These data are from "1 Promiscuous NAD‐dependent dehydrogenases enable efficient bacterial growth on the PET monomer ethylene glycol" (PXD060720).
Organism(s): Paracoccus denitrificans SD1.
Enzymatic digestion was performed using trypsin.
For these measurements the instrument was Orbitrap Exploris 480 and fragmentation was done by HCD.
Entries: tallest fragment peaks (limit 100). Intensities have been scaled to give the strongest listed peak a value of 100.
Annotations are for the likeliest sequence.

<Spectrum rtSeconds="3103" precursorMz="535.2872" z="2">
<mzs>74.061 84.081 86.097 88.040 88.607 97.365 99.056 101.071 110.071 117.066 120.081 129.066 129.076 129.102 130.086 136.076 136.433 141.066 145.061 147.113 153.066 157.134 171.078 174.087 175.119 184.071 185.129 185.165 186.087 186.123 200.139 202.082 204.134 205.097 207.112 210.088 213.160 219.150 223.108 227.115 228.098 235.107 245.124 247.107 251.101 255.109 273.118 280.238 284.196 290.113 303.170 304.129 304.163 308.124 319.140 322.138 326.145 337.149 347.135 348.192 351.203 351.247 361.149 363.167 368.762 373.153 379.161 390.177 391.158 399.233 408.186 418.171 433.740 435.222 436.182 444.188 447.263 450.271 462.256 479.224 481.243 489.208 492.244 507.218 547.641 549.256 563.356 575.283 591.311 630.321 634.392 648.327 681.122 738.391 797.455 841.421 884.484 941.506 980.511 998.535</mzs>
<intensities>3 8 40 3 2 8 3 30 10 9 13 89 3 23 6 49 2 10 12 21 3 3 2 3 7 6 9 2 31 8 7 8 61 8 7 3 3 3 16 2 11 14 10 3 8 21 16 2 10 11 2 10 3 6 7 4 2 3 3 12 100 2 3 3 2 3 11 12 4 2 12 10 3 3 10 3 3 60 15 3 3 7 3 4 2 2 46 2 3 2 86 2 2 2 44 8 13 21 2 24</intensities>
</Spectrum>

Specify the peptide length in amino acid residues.
11 residues in total.

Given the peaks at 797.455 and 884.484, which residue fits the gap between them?
Gap 87.029: serine (S), residue mass 87.032.

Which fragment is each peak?
84.081,imm. K-17
86.097,imm. L/I
101.071,a2
117.066,internal GS-28
120.081,imm. F
129.066,b2
129.102,y1-18
130.086,y1-17
136.076,imm. Y
145.061,internal GS
147.113,y1
157.134,internal AI-28
184.071,internal GGS-18
185.129,internal AI
185.165,internal IV-28
186.087,b3
186.123,y2-18
202.082,internal GGS
204.134,y2
205.097,internal FG
207.112,internal YA-28
213.160,internal IV
223.108,internal SY-28
235.107,internal YA
245.124,a4
251.101,internal SY
255.109,b4-18
273.118,b4
284.196,internal AIV
290.113,internal GSY-18
304.129,internal SYA-18
304.163,internal VFG
308.124,internal GSY
322.138,internal SYA
348.192,internal YAI
351.203,y3
379.161,internal GSYA
399.233,y7(2+)
408.186,a5
418.171,b5-18
433.740,y8-18(2+)
435.222,internal SYAI
436.182,b5
447.263,internal YAIV
450.271,y4
462.256,y9-18(2+)
479.224,a6
489.208,b6-18
507.218,b6
563.356,y5
634.392,y6
797.455,y7
884.484,y8
941.506,y9
980.511,y10-18
998.535,y10

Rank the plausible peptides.
1. AGGSYAIVFGK (secure)